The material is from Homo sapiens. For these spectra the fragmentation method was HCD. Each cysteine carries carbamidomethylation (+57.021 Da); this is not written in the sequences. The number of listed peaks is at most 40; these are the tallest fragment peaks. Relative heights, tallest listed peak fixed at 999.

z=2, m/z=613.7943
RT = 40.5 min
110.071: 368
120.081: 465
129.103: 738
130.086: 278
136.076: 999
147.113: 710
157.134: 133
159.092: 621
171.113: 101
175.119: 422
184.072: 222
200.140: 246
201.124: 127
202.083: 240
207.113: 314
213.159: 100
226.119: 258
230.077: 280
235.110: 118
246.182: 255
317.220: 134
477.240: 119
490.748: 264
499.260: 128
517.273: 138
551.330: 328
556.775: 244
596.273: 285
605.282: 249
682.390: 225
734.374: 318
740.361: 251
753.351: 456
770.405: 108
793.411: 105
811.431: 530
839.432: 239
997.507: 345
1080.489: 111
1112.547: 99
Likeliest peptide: NN[Deamidated]WEDHLAVK
Confidence: confident
Modifications: deamidation on N2
Matched intensity: 51%
Protein's organism: Homo sapiens
Measured neutral mass: 1225.574 Da
Assignments: 129.10 [y1-H2O]; 147.11 [y1]; 159.09 [imm W]; 811.43 [y7]; 110.07 [imm H]; 997.51 [y8]; 230.08 [b2]; 130.09 [y1-NH3]; 490.75 [y8-NH3++]; 246.18 [y2]; 605.28 [parent-NH3++]; 556.78 [y9++]; 202.08 [a2]; 682.39 [y6]; 317.22 [y3]; 499.26 [y8++]; 1080.49 [b9]; 171.11 [internal AV]; 1112.55 [y9]